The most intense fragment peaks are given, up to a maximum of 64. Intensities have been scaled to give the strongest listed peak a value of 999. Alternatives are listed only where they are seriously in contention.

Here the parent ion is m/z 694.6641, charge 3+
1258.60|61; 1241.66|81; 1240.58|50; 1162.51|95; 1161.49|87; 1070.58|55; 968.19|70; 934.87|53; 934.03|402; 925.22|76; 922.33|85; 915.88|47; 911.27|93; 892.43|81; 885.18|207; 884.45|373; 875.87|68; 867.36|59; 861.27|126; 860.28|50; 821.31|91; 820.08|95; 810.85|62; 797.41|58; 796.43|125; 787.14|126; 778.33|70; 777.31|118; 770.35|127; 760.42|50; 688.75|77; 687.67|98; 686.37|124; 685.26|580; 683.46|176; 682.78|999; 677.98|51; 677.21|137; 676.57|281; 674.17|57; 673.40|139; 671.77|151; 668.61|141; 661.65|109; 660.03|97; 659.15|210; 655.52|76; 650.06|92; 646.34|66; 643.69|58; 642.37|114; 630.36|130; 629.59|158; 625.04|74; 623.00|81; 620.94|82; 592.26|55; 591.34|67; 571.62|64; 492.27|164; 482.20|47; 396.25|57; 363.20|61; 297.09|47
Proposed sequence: NTVEVTKEDGSTETVETDK, 0.99
Monoisotopic mass: 2080.9648 Da | Precursor error: +2.7 ppm | Intensity explained: 20%
Ion assignments: 363.20 [y3], 492.27 [y4], 922.33 [y8], 770.35 [y14++], 820.08 [y15++], 884.45 [y16++], 934.03 [y17++], 911.27 [b17++], 810.85 [y15-H2O++], 297.09 [b3-H2O], 787.14 [b15-H2O++]

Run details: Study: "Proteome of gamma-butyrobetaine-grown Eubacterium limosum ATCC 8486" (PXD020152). The sample under study is from Eubacterium limosum. Recorded for this sample: strain: ATCC 8486; genome: CP019962.1; material: cells; treatment: gamma-butyrobetaine as growth substrate; dose: 50 mM; medium: defined anaerobic low salt medium. Cleaved with trypsin. Tandem mass spectra were obtained on Orbitrap Fusion. MS2 resolution: low (0.5 m/z tolerance).